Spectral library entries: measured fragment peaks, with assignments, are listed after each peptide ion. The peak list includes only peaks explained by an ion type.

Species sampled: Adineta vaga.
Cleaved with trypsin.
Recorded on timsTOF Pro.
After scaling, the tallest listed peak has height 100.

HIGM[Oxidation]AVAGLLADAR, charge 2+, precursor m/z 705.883
223.1557 31 "a2", 246.1571 16 "y2", 251.1516 33 "b2", 290.1620 14 "b3-H2O", 308.1713 14 "b3",
341.2206 2 "VAGL internal", 389.1848 2 "IGM[Oxidation]A internal", 415.1927 4 "y4-NH3", 432.2190 5 "y4", 490.2693 2 "b10^2",
498.2475 3 "a5", 508.2330 4 "b5-H2O", 526.2502 9 "b5", 543.2875 2 "y11-H2O^2", 545.3074 6 "y5",
597.3173 12 "a6", 607.3057 8 "b6-H2O", 625.3132 14 "b6", 641.3649 2 "y6-NH3", 658.3884 5 "y6",
668.3561 3 "a7", 678.3430 2 "b7-H2O", 696.3521 11 "b7", 696.8748 15 "p-H2O^2", 697.3702 15 "p-NH3^2",
715.4082 37 "y7", 735.3704 3 "b8-H2O", 753.3757 4 "b8", 786.4465 54 "y8", 838.4598 2 "a9",
866.4597 8 "b9", 885.5140 23 "y9", 979.5502 2 "b10", 980.5469 3 "b10+i", 1050.5665 2 "b11",
1103.5895 10 "y11", 1160.6082 100 "y12", 1165.6066 11 "b12", 1166.6011 11 "b12+i", 1273.6957 9 "y13",
1274.6954 12 "y13+i"
Confidence: 99%

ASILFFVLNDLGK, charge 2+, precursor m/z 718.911
204.1343 3 "y2", 254.1505 19 "b3-H2O", 267.1515 3 "FF-CO internal", 272.1598 12 "b3", 295.1471 5 "FF internal",
317.2174 4 "y3", 343.1625 14 "LND internal", 357.2492 8 "a4", 374.2440 3 "ILF internal", 385.2458 17 "b4",
394.2115 4 "FFV internal", 400.1838 3 "NDLG internal", 408.2290 8 "LFF internal", 432.2465 18 "y4", 442.2312 9 "VLND internal",
504.3192 4 "a5", 507.2996 4 "LFFV internal", 514.3060 5 "b5-H2O", 521.3109 3 "ILFF internal", 526.7950 4 "y9^2",
528.2822 3 "y5-H2O", 529.2683 8 "y5-NH3", 532.3146 9 "b5", 546.2897 46 "y5", 641.3660 3 "y6-H2O",
642.3488 4 "y6-NH3", 651.3875 8 "a6", 659.3736 77 "y6", 674.3803 5 "y12-H2O^2", 679.3809 3 "b6",
750.4589 4 "a7", 758.4415 69 "y7", 778.4551 4 "b7", 888.4801 5 "y8-NH3", 905.5107 100 "y8",
1052.5781 76 "y9", 1165.6578 27 "y10"
Confidence: 99%

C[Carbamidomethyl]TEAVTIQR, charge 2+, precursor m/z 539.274
234.0896 13 "a2", 244.0751 8 "b2-H2O", 262.0874 8 "b2", 286.1536 3 "y2-NH3", 303.1763 7 "y2",
363.1359 3 "a3", 373.1182 16 "b3-H2O", 391.1307 20 "b3", 399.2353 5 "y3-NH3", 408.7348 2 "y7^2",
416.2628 17 "y3", 434.1729 3 "a4", 444.1570 3 "b4-H2O", 462.1660 14 "b4", 500.2841 4 "y4-NH3",
517.3105 76 "y4", 530.2674 18 "p-H2O^2", 533.2418 4 "a5", 561.2401 5 "b5", 599.3588 3 "y5-NH3",
616.3782 65 "y5", 687.4152 90 "y6", 798.4467 19 "y7-H2O", 816.4593 100 "y7", 917.5042 34 "y8"
Confidence: 99%

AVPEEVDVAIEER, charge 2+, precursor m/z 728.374
199.1093 1 "PE-CO internal", 227.1036 4 "PE internal", 304.1604 1 "y2", 356.1454 5 "PEE internal", 433.2073 5 "y3",
455.2125 7 "VPEE internal", 526.2560 1 "b5", 546.2905 5 "y4", 570.2401 7 "PEEVD internal", 617.3242 20 "y5",
634.3100 5 "y11-H2O^2", 643.3175 100 "y11^2", 716.3961 8 "y6", 740.3452 2 "b7", 814.3902 2 "y7-NH3",
831.4205 19 "y7", 930.4922 11 "y8", 1023.5483 1 "b10", 1059.5299 17 "y9", 1188.5750 6 "y10",
1285.6283 4 "y11"
Confidence: 99%

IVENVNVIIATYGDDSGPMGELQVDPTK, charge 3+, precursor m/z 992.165
345.2143 37 "y3", 371.1956 12 "ELQ internal", 451.1438 26 "YGDD internal", 456.2528 23 "b4", 460.2374 93 "y4",
555.3159 18 "b5", 559.3066 35 "y5", 607.8047 32 "y11^2", 636.3303 25 "y12^2", 636.8279 29 "y12^2+i",
669.3621 32 "b6", 687.3705 55 "y6", 751.4080 28 "b7-NH3", 768.4265 79 "b7", 800.4504 39 "y7",
864.4856 21 "b8-NH3", 881.5104 100 "b8", 904.9009 39 "y17^2", 929.5071 13 "y8", 986.5076 99 "y9",
994.5960 92 "b9", 1047.4808 17 "y20^2", 1047.9834 38 "y20^2+i", 1065.6425 13 "b10", 1149.6676 13 "b11-NH3",
1271.6405 12 "y12", 1422.1847 14 "y27-H2O^2"
Confidence: 99%

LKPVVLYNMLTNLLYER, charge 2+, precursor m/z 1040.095
242.1868 9 "b2", 304.1644 4 "y2", 322.2126 4 "b3-NH3", 409.2818 13 "PVVL internal", 438.3102 10 "b4",
467.2281 39 "y3", 509.3790 7 "a5", 520.3484 12 "b5-NH3", 537.3774 12 "b5", 580.3061 21 "y4",
650.4622 23 "b6", 693.3989 13 "y5", 807.4289 6 "y6", 813.5165 5 "b7", 821.4336 6 "y13^2",
890.4694 3 "y7-H2O", 908.4852 41 "y7", 910.9820 13 "y15-NH3^2", 919.4991 60 "y15^2", 920.0009 100 "y15^2+i",
983.5496 17 "y16^2", 1021.5714 14 "y8", 1031.5748 18 "p-NH3^2", 1058.6245 6 "b9", 1152.6117 12 "y9",
1266.6364 8 "y10", 1272.7162 4 "b11", 1429.7196 9 "y11"
Confidence: 99%